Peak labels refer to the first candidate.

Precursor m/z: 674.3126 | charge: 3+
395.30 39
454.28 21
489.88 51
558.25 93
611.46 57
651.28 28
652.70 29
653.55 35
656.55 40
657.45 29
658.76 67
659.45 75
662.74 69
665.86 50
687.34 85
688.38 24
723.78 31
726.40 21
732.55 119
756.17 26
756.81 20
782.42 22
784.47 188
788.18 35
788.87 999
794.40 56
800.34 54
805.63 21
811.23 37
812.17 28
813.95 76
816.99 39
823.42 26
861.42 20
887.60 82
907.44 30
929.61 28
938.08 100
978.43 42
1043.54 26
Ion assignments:
y3	395.30
y4	558.25
y5	687.34
y6	800.34
y8	1043.54
b7	794.40
b8	907.44
b8 2+	454.28
b9	978.43
b9 2+	489.88
b11 2+	611.46
b13 2+	732.55
b14 2+	813.95
b15 2+	887.60
b16 2+	938.08
y6-H2O	782.42
y5 M+1	688.38
Best candidate: HQDALNDLADQLEYM(+15.99)TK
Probability correct: 0.99
Calculated mass: 2019.9208 Da; Precursor mass error: -2.4 ppm; Intensity explained: 33%; Cleavages seen: 9 of 16; Protein: Paramyosin (CGI_10001653, K1QTC1); Precursor neutral mass: 2019.916 Da; Order taken from the database: H1-D7, D10-Q11

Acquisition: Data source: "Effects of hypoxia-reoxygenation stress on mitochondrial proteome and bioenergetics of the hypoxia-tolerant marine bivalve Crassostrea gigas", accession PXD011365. This one is from Magallana gigas. Experimental condition: material: gill mitochondria. Peptides were produced with trypsin as the protease. The method of fragmentation was CID. Low-resolution MS/MS; allow 0.5 m/z on fragment masses.